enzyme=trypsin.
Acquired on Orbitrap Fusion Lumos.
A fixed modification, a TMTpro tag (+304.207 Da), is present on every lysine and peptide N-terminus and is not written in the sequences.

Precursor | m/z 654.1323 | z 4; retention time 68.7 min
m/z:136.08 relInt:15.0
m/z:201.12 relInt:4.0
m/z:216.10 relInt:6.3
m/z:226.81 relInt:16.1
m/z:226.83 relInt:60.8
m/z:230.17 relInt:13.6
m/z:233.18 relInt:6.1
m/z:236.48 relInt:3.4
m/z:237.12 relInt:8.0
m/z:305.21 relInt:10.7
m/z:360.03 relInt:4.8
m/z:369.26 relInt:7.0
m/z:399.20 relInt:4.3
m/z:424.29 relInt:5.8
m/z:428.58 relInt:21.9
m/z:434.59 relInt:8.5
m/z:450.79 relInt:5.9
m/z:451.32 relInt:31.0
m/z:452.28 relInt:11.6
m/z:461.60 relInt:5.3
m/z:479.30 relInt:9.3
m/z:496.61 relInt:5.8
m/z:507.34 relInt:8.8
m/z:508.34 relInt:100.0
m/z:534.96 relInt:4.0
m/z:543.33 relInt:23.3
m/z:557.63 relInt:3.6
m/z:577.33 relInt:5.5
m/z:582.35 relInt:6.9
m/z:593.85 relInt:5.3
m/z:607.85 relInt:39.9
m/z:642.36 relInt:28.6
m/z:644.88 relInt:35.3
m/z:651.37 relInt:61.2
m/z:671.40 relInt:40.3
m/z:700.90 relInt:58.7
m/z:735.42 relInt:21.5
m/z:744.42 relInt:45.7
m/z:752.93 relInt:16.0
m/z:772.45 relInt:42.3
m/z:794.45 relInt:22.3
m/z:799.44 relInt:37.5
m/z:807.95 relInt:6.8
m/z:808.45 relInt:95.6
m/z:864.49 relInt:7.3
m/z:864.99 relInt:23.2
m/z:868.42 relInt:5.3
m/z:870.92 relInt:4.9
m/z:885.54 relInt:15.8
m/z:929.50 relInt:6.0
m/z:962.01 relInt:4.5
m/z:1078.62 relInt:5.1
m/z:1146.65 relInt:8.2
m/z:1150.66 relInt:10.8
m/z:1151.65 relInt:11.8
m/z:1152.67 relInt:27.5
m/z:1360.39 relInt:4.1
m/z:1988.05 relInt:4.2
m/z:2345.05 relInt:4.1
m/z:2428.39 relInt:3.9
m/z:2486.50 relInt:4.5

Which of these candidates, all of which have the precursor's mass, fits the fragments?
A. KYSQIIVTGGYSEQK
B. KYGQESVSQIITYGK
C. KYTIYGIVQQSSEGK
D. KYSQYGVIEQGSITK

B, KYGQESVSQIITYGK. Ion matches (b and y): 3 for A, 15 for B, 4 for C and 3 for D.

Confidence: 99%
Identified fragments:
136.08 → immonium Y
216.10 → SQ internal
305.21 → cleaved tag
369.26 → b1(2+)
450.79 → b2(2+)
451.32 → y1
479.30 → b3(2+)
508.34 → y2
543.33 → b4(2+)
607.85 → b5(2+)
642.36 → b6-H2O(2+)
651.37 → b6(2+)
671.40 → y3
700.90 → b7(2+)
735.42 → b8-H2O(2+)
744.42 → b8(2+)
772.45 → y4
799.44 → b9-H2O(2+)
808.45 → b9(2+)
864.99 → b10(2+)
885.54 → y5